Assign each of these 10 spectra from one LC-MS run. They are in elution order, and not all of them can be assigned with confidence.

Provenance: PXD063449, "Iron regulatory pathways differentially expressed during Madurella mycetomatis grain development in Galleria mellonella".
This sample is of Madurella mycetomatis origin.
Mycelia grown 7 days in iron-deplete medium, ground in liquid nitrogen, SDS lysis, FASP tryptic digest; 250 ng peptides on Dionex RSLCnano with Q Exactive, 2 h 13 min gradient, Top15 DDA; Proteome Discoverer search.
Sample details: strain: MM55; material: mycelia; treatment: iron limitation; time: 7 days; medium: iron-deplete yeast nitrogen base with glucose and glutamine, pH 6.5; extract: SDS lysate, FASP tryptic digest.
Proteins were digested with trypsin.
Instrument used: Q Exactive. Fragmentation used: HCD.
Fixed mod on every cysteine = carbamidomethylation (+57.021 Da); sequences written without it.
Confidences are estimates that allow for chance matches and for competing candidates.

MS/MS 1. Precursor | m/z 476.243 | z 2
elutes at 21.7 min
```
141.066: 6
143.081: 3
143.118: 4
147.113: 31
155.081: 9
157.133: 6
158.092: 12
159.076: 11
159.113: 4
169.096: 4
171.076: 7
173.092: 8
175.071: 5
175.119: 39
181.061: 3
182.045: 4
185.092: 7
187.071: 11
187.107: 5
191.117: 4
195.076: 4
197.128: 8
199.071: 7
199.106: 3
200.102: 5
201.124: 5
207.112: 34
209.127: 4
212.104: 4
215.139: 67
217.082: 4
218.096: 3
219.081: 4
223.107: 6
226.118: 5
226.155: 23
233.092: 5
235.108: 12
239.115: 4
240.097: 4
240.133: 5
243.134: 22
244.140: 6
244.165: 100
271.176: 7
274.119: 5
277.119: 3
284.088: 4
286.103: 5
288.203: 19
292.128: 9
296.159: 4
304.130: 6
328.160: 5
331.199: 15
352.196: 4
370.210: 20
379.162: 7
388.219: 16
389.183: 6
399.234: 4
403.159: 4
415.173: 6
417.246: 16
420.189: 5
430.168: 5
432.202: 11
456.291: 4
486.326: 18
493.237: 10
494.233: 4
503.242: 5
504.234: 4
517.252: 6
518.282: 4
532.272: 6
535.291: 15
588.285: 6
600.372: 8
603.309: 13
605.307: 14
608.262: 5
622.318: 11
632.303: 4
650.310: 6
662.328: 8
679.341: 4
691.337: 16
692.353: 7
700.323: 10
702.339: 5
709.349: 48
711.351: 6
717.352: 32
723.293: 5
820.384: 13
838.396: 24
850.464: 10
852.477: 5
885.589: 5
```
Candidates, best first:
1. IESSFGSPK: 99%
Share of listed intensity explained: 43%; Protein's organism: Madurella mycetomatis
Peak identities: 244.165 -> y2, 215.139 -> a2, 709.349 -> y7, 147.113 -> y1, 838.396 -> y8, 226.155 -> y2-H2O, 243.134 -> b2, 370.210 -> y4-H2O, 388.219 -> y4, 691.337 -> y7-H2O, 331.199 -> y3, 535.291 -> y5, 820.384 -> y8-H2O, 622.318 -> y6, 292.128 -> int SFG, 379.162 -> int SSFG, 389.183 -> int FGSP, 274.119 -> int SFG-H2O

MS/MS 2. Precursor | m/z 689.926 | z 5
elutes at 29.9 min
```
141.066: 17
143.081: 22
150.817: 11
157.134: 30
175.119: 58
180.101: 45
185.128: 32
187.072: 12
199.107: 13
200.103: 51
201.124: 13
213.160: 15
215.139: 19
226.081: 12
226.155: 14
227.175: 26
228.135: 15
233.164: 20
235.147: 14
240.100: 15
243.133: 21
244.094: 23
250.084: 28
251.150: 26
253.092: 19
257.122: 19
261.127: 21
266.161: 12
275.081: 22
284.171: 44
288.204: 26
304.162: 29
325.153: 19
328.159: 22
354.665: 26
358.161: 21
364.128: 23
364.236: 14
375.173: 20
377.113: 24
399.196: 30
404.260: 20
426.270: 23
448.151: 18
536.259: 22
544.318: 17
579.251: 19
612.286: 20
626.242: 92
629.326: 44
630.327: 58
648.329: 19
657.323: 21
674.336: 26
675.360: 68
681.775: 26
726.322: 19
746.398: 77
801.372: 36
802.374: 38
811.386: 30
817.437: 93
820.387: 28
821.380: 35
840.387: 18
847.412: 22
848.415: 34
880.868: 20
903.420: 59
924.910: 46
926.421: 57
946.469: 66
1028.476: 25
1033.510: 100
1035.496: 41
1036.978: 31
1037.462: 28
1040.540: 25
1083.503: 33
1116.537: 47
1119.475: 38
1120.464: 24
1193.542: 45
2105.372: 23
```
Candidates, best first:
1. IEDLN(+0.98)ASAQAAAAQQLASQTAEHDHAGHAHDHK via the M+1 peak: 30%
2. IEDLNASAQAAAAQQLASQTAEHDHAGHAHDHK via the M+2 peak: 20%
The extra dalton could be deamidation or an isotope peak.
Peak identities, taking the likeliest candidate: 926.421 -> b9-NH3, 200.103 -> y3++, 924.910 -> y17++, 284.171 -> y2, 802.374 -> y7 M+1, 801.372 -> y7, 1036.978 -> y19-NH3++, 399.196 -> y3, 536.259 -> y4, 358.161 -> b3, 243.133 -> b2, 880.868 -> y16-NH3++, 726.322 -> b7-H2O, 215.139 -> a2, 266.161 -> y2-H2O

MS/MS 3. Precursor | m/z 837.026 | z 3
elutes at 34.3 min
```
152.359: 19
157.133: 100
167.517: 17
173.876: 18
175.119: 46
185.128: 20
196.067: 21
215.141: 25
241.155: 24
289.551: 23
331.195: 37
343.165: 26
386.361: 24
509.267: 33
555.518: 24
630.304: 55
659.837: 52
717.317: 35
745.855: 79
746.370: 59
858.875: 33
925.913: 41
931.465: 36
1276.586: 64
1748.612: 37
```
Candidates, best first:
1. AINDDEDEDGDVSDDDETLIRR via the M+2 peak: 50%
2. AIN(+0.98)DDEDEDGDVSDDDETLIRR via the M+1 peak: 5%
The extra dalton could be deamidation or an isotope peak.
Peak identities, taking the likeliest candidate: 157.133 -> a2, 745.855 -> y13++, 659.837 -> y11++, 175.119 -> y1, 509.267 -> y8++, 185.128 -> b2

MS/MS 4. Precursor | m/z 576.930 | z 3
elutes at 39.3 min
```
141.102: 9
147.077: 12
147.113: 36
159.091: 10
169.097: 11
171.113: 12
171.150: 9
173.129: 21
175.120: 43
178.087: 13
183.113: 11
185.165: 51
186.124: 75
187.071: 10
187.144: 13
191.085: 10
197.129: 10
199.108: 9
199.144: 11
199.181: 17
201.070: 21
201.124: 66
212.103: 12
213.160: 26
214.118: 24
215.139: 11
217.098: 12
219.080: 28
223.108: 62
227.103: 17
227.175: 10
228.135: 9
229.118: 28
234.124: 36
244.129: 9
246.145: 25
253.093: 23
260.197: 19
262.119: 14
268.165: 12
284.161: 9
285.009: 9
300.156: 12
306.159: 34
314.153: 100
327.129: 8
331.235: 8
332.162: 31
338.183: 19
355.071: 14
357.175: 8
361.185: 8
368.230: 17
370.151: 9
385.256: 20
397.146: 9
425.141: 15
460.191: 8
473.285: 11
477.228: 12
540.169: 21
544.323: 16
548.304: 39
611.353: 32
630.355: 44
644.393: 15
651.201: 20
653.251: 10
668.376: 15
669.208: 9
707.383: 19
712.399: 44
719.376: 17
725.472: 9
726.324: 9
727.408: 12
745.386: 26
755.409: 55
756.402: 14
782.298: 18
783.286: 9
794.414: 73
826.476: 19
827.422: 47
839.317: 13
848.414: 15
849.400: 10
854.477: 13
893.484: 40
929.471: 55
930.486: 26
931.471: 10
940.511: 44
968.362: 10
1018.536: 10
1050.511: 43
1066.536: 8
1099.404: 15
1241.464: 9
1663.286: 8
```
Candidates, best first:
1. VEDGDHDLEGMEAAIK: 75%
Peak identities: 201.124 -> a2, 147.113 -> y1, 229.118 -> b2, 260.197 -> y2, 719.376 -> y7, 848.414 -> y8, 653.251 -> b6, 327.129 -> b6++, 331.235 -> y3

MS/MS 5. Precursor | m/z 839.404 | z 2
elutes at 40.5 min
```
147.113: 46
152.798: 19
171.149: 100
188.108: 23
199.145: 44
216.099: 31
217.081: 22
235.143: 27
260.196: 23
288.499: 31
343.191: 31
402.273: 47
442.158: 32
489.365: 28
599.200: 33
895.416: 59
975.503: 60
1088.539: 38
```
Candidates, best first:
1. VVDTCQEEDSLAALK: 90%
Share of listed intensity explained: 49%; Protein's organism: Madurella mycetomatis
Peak identities: 171.149 -> a2, 975.503 -> y9, 402.273 -> y4, 147.113 -> y1, 199.145 -> b2, 260.196 -> y2, 217.081 -> int DT

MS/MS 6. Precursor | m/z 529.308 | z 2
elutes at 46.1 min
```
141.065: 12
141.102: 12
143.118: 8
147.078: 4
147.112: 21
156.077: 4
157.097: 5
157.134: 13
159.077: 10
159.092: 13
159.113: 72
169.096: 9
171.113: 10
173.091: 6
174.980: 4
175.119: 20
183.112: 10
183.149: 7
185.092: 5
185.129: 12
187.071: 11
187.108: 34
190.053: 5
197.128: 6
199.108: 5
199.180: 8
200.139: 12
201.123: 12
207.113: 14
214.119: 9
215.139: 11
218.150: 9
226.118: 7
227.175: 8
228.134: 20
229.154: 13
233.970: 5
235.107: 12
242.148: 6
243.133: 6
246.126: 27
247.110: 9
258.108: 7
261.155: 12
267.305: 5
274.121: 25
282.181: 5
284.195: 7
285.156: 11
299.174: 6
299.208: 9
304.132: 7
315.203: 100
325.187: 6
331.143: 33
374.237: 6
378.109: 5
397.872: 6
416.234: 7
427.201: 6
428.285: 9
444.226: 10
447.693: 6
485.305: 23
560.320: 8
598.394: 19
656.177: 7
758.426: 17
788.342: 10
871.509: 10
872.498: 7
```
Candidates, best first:
1. SVICIGLPAK: 99%
Share of listed intensity explained: 45%; Protein's organism: Madurella mycetomatis
Peak identities: 315.203 -> y3, 159.113 -> a2, 187.108 -> b2, 331.143 -> int CIG, 485.305 -> y5, 147.112 -> y1, 598.394 -> y6, 758.426 -> y7, 200.139 -> y2-H2O, 201.123 -> y2-NH3, 871.509 -> y8, 444.226 -> int ICIG, 169.096 -> b2-H2O, 218.150 -> y2, 428.285 -> y4, 284.195 -> int IGL, 282.181 -> b3-H2O

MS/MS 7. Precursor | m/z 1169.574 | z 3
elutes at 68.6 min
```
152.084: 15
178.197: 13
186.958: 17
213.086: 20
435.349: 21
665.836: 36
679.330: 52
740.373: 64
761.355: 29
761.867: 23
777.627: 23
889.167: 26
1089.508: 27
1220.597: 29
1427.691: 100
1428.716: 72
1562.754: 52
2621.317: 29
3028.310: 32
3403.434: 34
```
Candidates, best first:
1. GIVDQLHSQNQHYIVMVDPAVAYADYPAYAR via the M+2 peak: 60%
Peak identities: 1427.691 -> y13, 740.373 -> y6, 679.330 -> b12++, 665.836 -> y12++, 1220.597 -> b11, 1089.508 -> y9, 213.086 -> int DP

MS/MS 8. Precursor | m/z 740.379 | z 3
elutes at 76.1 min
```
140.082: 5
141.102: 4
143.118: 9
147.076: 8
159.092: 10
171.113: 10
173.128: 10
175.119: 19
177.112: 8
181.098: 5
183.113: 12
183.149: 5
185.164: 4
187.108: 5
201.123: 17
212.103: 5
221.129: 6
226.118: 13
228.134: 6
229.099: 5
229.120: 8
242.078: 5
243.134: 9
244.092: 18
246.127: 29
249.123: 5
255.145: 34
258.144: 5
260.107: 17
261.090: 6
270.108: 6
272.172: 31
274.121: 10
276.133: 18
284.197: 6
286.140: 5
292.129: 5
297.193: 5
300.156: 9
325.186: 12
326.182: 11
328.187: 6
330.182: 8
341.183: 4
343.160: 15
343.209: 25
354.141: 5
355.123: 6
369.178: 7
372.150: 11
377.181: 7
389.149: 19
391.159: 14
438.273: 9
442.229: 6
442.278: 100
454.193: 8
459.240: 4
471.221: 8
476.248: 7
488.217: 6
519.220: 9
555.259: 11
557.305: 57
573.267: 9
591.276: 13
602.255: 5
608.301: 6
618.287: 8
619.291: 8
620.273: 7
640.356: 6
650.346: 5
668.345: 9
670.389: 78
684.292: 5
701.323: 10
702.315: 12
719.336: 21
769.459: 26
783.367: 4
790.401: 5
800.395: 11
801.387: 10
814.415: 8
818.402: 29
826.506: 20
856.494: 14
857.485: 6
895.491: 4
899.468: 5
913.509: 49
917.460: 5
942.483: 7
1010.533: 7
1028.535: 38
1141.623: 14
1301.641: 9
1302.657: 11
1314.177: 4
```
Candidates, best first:
1. VTFQDQVVCLDGSVLDVAPR via the M+1 peak: 99%
Share of listed intensity explained: 74%
Peak identities: 442.278 -> y4, 670.389 -> y6, 557.305 -> y5, 913.509 -> y9, 1028.535 -> y10, 255.145 -> y2-NH3, 272.172 -> y2, 246.127 -> int CL-CO, 818.402 -> b7, 769.459 -> y7, 343.209 -> y3, 719.336 -> b6, 389.149 -> int CLD, 175.119 -> y1, 276.133 -> int FQ, 244.092 -> int QD, 260.107 -> int VC, 201.123 -> b2, 343.160 -> int DQV, 1141.623 -> y11, 856.494 -> y8, 391.159 -> int FQD, 591.276 -> b5, 183.113 -> b2-H2O, 702.315 -> b6-NH3, 800.395 -> b7-H2O, 372.150 -> int QDQ, 326.182 -> y3-NH3, 171.113 -> int VA, 173.128 -> a2, 274.121 -> int CL, 701.323 -> b6-H2O, 573.267 -> b5-H2O, 143.118 -> int VA-CO, 1301.641 -> y12, 519.220 -> int FQDQ, 229.120 -> int LD, 330.182 -> b3-H2O, 471.221 -> int QDQV, 377.181 -> int TFQ, 1010.533 -> y10-H2O, 476.248 -> b4, 488.217 -> int VCLD, 442.229 -> int DQVV, 228.134 -> int QV, 328.187 -> int VLD, 221.129 -> int TF-CO, 899.468 -> b8-H2O, 187.108 -> int SV, 286.140 -> int LDG, 249.123 -> int TF, 895.491 -> y9-H2O

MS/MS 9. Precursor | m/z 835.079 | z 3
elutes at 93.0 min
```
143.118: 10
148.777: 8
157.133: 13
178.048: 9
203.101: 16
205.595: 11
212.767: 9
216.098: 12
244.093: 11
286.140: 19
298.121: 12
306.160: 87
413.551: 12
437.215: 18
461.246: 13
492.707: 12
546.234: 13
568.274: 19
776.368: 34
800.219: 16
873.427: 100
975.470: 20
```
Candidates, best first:
1. GIDVSSVSMVINYDIPMKGFGDR via the M+3 peak: 35%
Peak identities: 975.470 -> b10, 568.274 -> y10++, 286.140 -> b3, 143.118 -> a2

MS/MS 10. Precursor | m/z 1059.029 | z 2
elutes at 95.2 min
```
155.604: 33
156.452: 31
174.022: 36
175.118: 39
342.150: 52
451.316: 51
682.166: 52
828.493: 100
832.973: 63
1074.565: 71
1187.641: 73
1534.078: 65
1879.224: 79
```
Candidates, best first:
1. LQEN(+0.98)LDSEIMDVLLQEAR: 25%
2. LQ(+0.98)ENLDSEIMDVLLQEAR: 15%
3. LQENLDSEIMDVLLQEAR via the M+1 peak: 15%
The extra dalton could be deamidation or an isotope peak.
Peak identities, taking the likeliest candidate: 828.493 -> y7, 1187.641 -> y10, 1074.565 -> y9, 175.118 -> y1